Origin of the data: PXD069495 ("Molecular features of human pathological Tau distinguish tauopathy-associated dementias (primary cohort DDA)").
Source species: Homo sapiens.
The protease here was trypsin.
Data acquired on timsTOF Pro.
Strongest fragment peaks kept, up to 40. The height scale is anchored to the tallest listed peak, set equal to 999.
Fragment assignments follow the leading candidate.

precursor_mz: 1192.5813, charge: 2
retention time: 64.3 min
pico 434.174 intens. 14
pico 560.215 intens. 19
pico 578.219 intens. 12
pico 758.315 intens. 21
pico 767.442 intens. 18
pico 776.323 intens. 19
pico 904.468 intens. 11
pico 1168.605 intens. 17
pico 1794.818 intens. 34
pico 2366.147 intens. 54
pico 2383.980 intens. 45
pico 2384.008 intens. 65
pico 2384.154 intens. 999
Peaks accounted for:
2384.154,precursor
758.315,b8-H2O
776.323,b8
560.215,b6-H2O
767.442,y8
1168.605,y12
434.174,b4
578.219,b6
Proposed sequence: C[+71.0371]SATGSPTPTLEWTGGPGGQLPAK 60%
Measured neutral mass: 2383.148 Da